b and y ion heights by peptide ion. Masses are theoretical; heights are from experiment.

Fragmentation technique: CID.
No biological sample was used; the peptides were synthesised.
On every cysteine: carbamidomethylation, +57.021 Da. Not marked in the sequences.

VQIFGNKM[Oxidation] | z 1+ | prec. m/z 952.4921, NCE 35
moz=787.4461, int=999, id=b_7+
moz=612.2810, int=699, id=y_5+
moz=725.3651, int=649, id=y_6+
moz=659.3511, int=320, id=b_6+
moz=465.2126, int=270, id=y_4+
moz=853.4236, int=210, id=y_7+
moz=488.2867, int=130, id=b_4+
moz=341.2183, int=110, id=b_3+
moz=545.3082, int=90, id=b_5+
moz=408.1911, int=80, id=y_3+
moz=294.1482, int=70, id=y_2+

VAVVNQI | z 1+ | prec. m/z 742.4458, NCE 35
moz=611.3511, int=999, id=b_6+
moz=374.2034, int=370, id=y_3+
moz=483.2926, int=290, id=b_5+
moz=572.3402, int=280, id=y_5+
moz=473.2718, int=270, id=y_4+
moz=369.2496, int=80, id=b_4+
moz=260.1605, int=70, id=y_2+
moz=270.1812, int=40, id=b_3+
moz=643.3774, int=10, id=y_6+

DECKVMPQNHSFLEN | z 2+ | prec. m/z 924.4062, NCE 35
moz=1085.5011, int=999, id=y_9+
moz=858.3795, int=649, id=b_14++
moz=763.3113, int=619, id=b_6+
moz=793.8582, int=380, id=b_13++
moz=1216.5415, int=280, id=y_10+
moz=866.8927, int=270, id=y_14++
moz=632.2708, int=220, id=b_5+
moz=802.3714, int=180, id=y_13++
moz=1239.5245, int=130, id=b_10+
moz=860.3897, int=120, id=y_7+
moz=737.3161, int=100, id=b_12++
moz=1315.6100, int=100, id=y_11+
moz=405.1075, int=90, id=b_3+
moz=746.3468, int=90, id=y_6+
moz=533.2025, int=70, id=b_4+
moz=1326.5565, int=70, id=b_11+
moz=988.4483, int=60, id=y_8+
moz=1102.4656, int=60, id=b_9+
moz=1473.6250, int=40, id=b_12+
moz=609.2878, int=20, id=y_5+
moz=620.2659, int=20, id=b_10++
moz=663.7819, int=20, id=b_11++
moz=722.3561, int=20, id=y_12++
moz=1443.7050, int=20, id=y_12+
moz=522.2559, int=10, id=y_4+
moz=658.3086, int=10, id=y_11++
moz=1586.7090, int=10, id=b_13+

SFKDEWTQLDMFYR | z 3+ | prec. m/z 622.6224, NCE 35
moz=731.3181, int=999, id=y_5+
moz=568.2745, int=609, id=b_9++
moz=844.4022, int=480, id=y_6+
moz=616.2912, int=310, id=y_4+
moz=485.2507, int=300, id=y_3+
moz=816.3798, int=210, id=y_12++
moz=486.7340, int=200, id=y_7++
moz=511.7325, int=200, id=b_8++
moz=793.3515, int=200, id=b_6+
moz=537.2579, int=170, id=y_8++
moz=338.1823, int=130, id=y_2+
moz=607.2722, int=130, id=b_5+
moz=764.8425, int=130, id=b_12++
moz=894.3992, int=130, id=b_7+
moz=1022.4578, int=130, id=b_8+
moz=478.2296, int=110, id=b_4+
moz=422.7047, int=100, id=y_6++
moz=447.7032, int=100, id=b_7++
moz=846.3741, int=100, id=b_13++
moz=972.4608, int=90, id=y_7+
moz=691.3083, int=70, id=b_11++
moz=363.2027, int=60, id=b_3+
moz=235.1077, int=30, id=b_2+
moz=752.3323, int=30, id=y_11++
moz=397.1794, int=20, id=b_6++
moz=1073.5084, int=20, id=y_8+
moz=366.1627, int=10, id=y_5++

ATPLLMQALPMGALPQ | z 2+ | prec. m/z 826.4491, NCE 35
moz=713.3651, int=999, id=y_7+
moz=939.5332, int=689, id=b_9+
moz=1408.7690, int=390, id=b_14+
moz=1025.5448, int=130, id=y_10+
moz=244.1292, int=100, id=y_2+
moz=627.3535, int=70, id=b_6+
moz=1156.5853, int=70, id=y_11+
moz=1295.6851, int=70, id=b_13+
moz=755.4120, int=60, id=b_7+
moz=897.4863, int=60, id=y_9+
moz=357.2133, int=40, id=y_3+
moz=496.3130, int=40, id=b_5+
moz=1269.6694, int=30, id=y_12+
moz=485.2718, int=20, id=y_5+
moz=1167.6265, int=20, id=b_11+

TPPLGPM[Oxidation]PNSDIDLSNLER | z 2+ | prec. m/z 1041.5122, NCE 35
moz=942.4620, int=999, id=y_17++
moz=990.9884, int=330, id=y_18++
moz=959.5156, int=290, id=y_8+
moz=1372.6703, int=270, id=y_12+
moz=731.4046, int=240, id=y_6+
moz=837.3936, int=140, id=y_15++
moz=1673.7799, int=140, id=y_15+
moz=1616.7584, int=120, id=y_14+
moz=1351.6199, int=110, id=b_13+
moz=1883.9167, int=90, id=y_17+
moz=618.3206, int=70, id=y_5+
moz=808.8829, int=70, id=y_14++
moz=846.4316, int=70, id=y_7+
moz=1123.5088, int=60, id=b_11+
moz=1161.5746, int=50, id=y_10+
moz=1786.8640, int=40, id=y_16+
moz=409.2445, int=30, id=b_4+
moz=466.2660, int=30, id=b_5+
moz=710.3542, int=30, id=b_7+
moz=531.2885, int=20, id=y_4+
moz=686.8388, int=20, id=y_12++
moz=893.9356, int=20, id=y_16++
moz=1008.4819, int=20, id=b_10+
moz=1074.5426, int=20, id=y_9+
moz=1236.5929, int=20, id=b_12+
moz=1464.7039, int=20, id=b_14+
moz=1907.9055, int=20, id=b_18+
moz=417.2456, int=10, id=y_3+
moz=760.3565, int=10, id=y_13++
moz=921.4499, int=10, id=b_9+

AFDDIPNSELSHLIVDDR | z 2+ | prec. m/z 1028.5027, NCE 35
moz=1494.7546, int=999, id=y_13+
moz=747.8810, int=959, id=y_13++
moz=804.4230, int=509, id=y_14++
moz=954.5003, int=250, id=y_8+
moz=861.9365, int=200, id=y_15++
moz=1766.8595, int=200, id=b_16+
moz=1552.7642, int=190, id=b_14+
moz=1067.5844, int=170, id=y_9+
moz=617.3253, int=160, id=y_5+
moz=867.4683, int=160, id=y_7+
moz=730.4094, int=140, id=y_6+
moz=1439.6802, int=130, id=b_13+
moz=504.2412, int=110, id=y_4+
moz=449.1667, int=100, id=b_4+
moz=1651.8326, int=100, id=b_15+
moz=919.4500, int=90, id=y_16++
moz=1326.5961, int=90, id=b_12+
moz=562.2507, int=80, id=b_5+
moz=1196.6270, int=80, id=y_10+
moz=1283.6591, int=80, id=y_11+
moz=534.2958, int=70, id=y_9++
moz=1881.8865, int=70, id=b_17+
moz=405.1729, int=60, id=y_3+
moz=992.9842, int=60, id=y_17++
moz=1397.7019, int=50, id=y_12+
moz=290.1459, int=40, id=y_2+
moz=642.3331, int=30, id=y_11++
moz=699.3546, int=30, id=y_12++
moz=989.4211, int=30, id=b_9+
moz=860.3785, int=20, id=b_8+
moz=1102.5051, int=20, id=b_10+
moz=1189.5371, int=20, id=b_11+
moz=334.1397, int=10, id=b_3+
moz=826.4199, int=10, id=b_15++

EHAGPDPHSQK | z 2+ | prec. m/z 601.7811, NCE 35
moz=596.3151, int=999, id=y_5+
moz=936.4534, int=583, id=y_9+
moz=865.4163, int=500, id=y_8+
moz=267.1088, int=333, id=b_2+
moz=338.1459, int=333, id=b_3+
moz=362.2034, int=250, id=y_3+
moz=468.7303, int=166, id=y_9++
moz=528.7283, int=166, id=b_10++
moz=537.2598, int=166, id=y_10++
moz=808.3948, int=166, id=y_7+
moz=395.1674, int=83, id=b_4+
moz=607.2471, int=83, id=b_6+

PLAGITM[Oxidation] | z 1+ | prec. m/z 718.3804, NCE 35
moz=452.2867, int=999, id=b_5+
moz=553.3344, int=739, id=b_6+
moz=339.2027, int=410, id=b_4+
moz=508.2436, int=390, id=y_5+
moz=267.1009, int=220, id=y_2+
moz=437.2065, int=160, id=y_4+
moz=282.1812, int=120, id=b_3+
moz=621.3276, int=110, id=y_6+
moz=380.1850, int=60, id=y_3+
moz=211.1441, int=40, id=b_2+

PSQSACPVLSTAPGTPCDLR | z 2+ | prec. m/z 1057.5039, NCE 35
moz=915.4353, int=999, id=y_8+
moz=1483.7573, int=370, id=y_14+
moz=1174.5521, int=330, id=y_11+
moz=660.3134, int=280, id=y_5+
moz=1199.5725, int=260, id=b_12+
moz=986.4724, int=200, id=y_9+
moz=1287.6361, int=170, id=y_12+
moz=940.4557, int=140, id=b_9+
moz=1087.5200, int=130, id=y_10+
moz=1454.6945, int=100, id=b_15+
moz=1643.7880, int=100, id=y_15+
moz=827.3716, int=90, id=b_8+
moz=631.2504, int=80, id=b_6+
moz=1826.8048, int=60, id=b_18+
moz=1027.4877, int=50, id=b_10+
moz=1128.5354, int=50, id=b_11+
moz=818.3825, int=40, id=y_7+
moz=761.3610, int=30, id=y_6+
moz=965.4615, int=30, id=y_18++
moz=1008.9775, int=30, id=y_19++
moz=471.2198, int=20, id=b_5+
moz=822.3976, int=20, id=y_15++
moz=1801.8572, int=20, id=y_17+
moz=313.1506, int=10, id=b_3+
moz=400.1827, int=10, id=b_4+
moz=1296.6252, int=10, id=b_13+
moz=1386.7046, int=10, id=y_13+
moz=1714.8251, int=10, id=y_16+
moz=1939.8888, int=10, id=b_19+

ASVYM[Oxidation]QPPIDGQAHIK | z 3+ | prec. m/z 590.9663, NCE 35
moz=538.2984, int=999, id=y_10++
moz=757.3770, int=829, id=y_13++
moz=675.8453, int=270, id=y_12++
moz=806.9113, int=250, id=y_14++
moz=768.3999, int=80, id=y_7+
moz=696.3021, int=70, id=b_6+
moz=568.2436, int=40, id=b_5+
moz=602.3276, int=40, id=y_11++
moz=653.3729, int=40, id=y_6+
moz=327.1901, int=30, id=y_6++
moz=489.7720, int=30, id=y_9++
moz=384.7036, int=20, id=y_7++
moz=421.2082, int=20, id=b_4+
moz=850.4272, int=20, id=y_15++
moz=978.5367, int=20, id=y_9+
moz=1075.5895, int=20, id=y_10+
moz=258.1448, int=10, id=b_3+
moz=397.2558, int=10, id=y_3+
moz=468.2929, int=10, id=y_4+
moz=756.3510, int=10, id=b_14++
moz=1003.4918, int=10, id=b_9+